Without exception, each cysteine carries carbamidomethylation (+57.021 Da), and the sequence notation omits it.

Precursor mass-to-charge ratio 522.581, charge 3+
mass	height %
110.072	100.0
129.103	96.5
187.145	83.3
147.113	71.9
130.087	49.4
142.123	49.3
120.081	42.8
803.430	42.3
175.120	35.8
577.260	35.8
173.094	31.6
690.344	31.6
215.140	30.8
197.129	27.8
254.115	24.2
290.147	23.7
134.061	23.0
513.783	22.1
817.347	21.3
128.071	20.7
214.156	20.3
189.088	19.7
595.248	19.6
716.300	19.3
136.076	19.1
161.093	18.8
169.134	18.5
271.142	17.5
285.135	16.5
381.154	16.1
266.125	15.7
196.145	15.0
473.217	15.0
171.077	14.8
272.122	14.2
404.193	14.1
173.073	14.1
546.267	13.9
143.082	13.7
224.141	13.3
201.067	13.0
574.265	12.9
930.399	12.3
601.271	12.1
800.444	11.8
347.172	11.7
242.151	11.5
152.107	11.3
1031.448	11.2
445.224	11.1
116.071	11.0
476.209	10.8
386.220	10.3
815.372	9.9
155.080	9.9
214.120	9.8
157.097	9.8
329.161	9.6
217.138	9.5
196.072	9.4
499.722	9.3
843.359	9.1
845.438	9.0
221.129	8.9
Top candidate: ITSTFHQDVDGW[Dioxidation]K
Assignment confidence: less likely, 25%
Observed mass: 1564.721 Da
Annotation:
imm(H)	110.072
y(1)-18	129.103
a(2)	187.145
y(1)	147.113
y(1)-17	130.087
imm(F)	120.081
b(2)	215.140
b(2)-18	197.129
internal-HQD	381.154
internal-STFH	473.217
internal-VDG	272.122
y(3)-18	404.193
b(11)^2	601.271
y(2)-18	347.172
y(8)-18^2	499.722

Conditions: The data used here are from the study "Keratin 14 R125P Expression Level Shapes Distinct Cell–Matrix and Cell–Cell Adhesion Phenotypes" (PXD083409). The sample originates from Homo sapiens. Sample conditions: material: integrin adhesion complexes from keratinocytes; time: 72 h culture; extract: DTBP-crosslinked integrin adhesion complex isolation, in-gel trypsin digestion. Protein cleavage by trypsin. The instrument used was Q Exactive HF.